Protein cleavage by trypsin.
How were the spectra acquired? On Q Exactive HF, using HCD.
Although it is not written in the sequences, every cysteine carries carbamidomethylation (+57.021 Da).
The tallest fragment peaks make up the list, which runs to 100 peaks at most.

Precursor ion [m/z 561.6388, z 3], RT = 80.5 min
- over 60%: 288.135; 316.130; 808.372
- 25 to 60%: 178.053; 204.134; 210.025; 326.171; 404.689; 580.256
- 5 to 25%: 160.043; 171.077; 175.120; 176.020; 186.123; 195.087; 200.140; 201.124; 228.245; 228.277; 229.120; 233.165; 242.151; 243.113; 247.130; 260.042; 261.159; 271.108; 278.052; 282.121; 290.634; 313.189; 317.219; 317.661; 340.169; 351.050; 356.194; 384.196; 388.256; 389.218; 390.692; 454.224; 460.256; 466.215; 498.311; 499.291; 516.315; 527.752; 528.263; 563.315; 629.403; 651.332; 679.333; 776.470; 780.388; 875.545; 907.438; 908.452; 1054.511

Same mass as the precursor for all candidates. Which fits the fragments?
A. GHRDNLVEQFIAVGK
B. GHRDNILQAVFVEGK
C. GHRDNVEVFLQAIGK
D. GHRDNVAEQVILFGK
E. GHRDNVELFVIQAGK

Option C, GHRDNVEVFLQAIGK. Per candidate, the matched b and y ions number 5 for A, 5 for B, 19 for C, 7 for D and 11 for E.

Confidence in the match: confident, 99%
Assignments: 186.123 y2-H2O, 195.087 b2, 204.134 y2, 242.151 int(AIG), 282.121 b5-NH3(2+), 290.634 b5(2+), 313.189 int(LQA), 317.219 y3, 340.169 b6(2+), 388.256 y4, 389.218 int(FLQ), 404.689 b7(2+), 454.224 b8(2+), 460.256 int(FLQA), 466.215 b4, 499.291 y5-NH3, 516.315 y5, 527.752 b9(2+), 580.256 b5, 629.403 y6, 651.332 a6, 679.333 b6, 776.470 y7, 808.372 b7, 875.545 y8, 907.438 b8, 1054.511 b9